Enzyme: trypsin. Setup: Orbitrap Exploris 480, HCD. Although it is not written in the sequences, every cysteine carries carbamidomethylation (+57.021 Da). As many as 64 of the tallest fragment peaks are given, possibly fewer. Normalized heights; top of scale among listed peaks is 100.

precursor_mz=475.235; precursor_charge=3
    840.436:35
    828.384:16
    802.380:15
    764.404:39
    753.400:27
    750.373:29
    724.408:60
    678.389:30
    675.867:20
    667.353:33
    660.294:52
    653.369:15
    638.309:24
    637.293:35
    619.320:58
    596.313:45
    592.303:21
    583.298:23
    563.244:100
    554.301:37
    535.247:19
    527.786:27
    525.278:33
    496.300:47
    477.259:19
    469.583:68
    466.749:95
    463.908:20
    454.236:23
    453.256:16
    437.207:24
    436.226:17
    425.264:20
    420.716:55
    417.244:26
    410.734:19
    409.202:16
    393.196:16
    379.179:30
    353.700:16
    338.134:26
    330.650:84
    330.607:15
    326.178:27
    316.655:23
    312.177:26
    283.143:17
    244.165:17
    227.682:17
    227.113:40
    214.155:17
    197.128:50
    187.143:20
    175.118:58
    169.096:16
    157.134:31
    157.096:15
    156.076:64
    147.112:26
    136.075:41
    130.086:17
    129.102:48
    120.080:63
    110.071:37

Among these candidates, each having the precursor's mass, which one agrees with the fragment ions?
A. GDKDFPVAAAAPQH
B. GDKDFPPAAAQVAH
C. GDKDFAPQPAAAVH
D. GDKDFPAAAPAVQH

Chosen: B (GDKDFPPAAAQVAH).

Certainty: almost certain, 99%
Labelled peaks:
- y1, 156.076
- y2, 227.113
- y3, 326.178
- y4, 454.236
- y5, 525.278
- y6, 596.313
- y7, 667.353
- y8, 764.404
- b5, 563.244
- b6, 660.294
- b6^2, 330.650
- b7^2, 379.179
- b8, 828.384
- y4-H2O, 436.226
- y4-NH3, 437.207
- b3-H2O, 283.143
- a5, 535.247
- immonium H, 110.071
- immonium F, 120.080